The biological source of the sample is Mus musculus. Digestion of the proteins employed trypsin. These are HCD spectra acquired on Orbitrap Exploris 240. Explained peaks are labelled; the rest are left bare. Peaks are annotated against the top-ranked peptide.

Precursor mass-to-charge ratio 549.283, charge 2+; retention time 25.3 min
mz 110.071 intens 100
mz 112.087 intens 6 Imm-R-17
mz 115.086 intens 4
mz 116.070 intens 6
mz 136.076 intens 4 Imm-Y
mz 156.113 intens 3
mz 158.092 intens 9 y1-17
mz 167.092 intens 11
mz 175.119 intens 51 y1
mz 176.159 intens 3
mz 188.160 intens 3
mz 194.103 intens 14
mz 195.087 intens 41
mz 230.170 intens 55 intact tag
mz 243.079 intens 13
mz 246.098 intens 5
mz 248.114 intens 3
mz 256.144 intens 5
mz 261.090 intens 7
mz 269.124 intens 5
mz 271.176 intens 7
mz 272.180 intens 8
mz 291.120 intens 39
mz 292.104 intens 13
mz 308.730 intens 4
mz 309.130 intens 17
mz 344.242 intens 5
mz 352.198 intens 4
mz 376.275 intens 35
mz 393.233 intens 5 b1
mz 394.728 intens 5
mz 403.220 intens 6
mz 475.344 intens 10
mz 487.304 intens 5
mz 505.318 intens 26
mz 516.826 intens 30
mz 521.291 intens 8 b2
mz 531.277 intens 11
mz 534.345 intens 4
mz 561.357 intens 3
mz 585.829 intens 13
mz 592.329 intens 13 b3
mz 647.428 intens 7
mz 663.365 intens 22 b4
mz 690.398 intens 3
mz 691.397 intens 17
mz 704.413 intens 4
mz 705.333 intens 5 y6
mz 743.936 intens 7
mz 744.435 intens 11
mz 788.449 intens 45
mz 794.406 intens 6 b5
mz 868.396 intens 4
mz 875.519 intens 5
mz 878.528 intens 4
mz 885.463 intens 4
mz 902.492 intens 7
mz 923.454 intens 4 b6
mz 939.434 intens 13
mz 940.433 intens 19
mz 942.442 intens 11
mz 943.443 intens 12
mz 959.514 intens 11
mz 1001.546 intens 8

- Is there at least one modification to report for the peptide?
  Yes, it has a TMT 6/10/11-plex tag on the N-terminus.

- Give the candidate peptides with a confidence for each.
  (+229.16)-YQAAMER - 0.99